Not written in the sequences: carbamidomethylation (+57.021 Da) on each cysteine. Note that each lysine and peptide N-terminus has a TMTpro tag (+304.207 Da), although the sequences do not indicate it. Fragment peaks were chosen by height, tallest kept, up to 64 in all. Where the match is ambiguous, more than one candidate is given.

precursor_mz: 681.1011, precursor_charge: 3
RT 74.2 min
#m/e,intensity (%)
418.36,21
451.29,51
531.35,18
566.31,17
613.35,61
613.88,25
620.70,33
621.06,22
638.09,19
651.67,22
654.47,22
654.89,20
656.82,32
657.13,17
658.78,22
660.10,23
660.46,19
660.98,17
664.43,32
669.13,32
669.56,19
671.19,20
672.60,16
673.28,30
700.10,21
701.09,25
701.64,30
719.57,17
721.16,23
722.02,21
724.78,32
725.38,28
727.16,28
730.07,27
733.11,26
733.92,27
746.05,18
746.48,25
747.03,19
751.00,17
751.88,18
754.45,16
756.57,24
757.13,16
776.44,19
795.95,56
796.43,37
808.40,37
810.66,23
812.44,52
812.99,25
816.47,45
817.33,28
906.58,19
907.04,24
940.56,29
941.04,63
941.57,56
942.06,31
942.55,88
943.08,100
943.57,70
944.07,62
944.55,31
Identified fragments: 418.36 (b1); 451.29 (y1); 531.35 (b2); 566.31 (y2); 613.35 (y5^2); 671.19 (y6^2); 795.95 (b9^2); 812.44 (y9^2); 816.47 (b5); 817.33 (b5 isotope)
Peptide candidates:
* IIAVDINKDK 0.45
* IIGIDLNKDK 0.15

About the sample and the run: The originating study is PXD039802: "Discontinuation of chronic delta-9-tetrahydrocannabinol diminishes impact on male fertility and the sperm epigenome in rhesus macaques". Organism: Macaca mulatta. Sample conditions: run type: fraction series; material: seminal fluid; mixed conditions: pre-THC, moderate THC, heavy THC and post-discontinuation samples plus pooled reference. Proteins were digested with trypsin. Instrument: Orbitrap Fusion. Expect fragment mass errors of up to 0.5 m/z.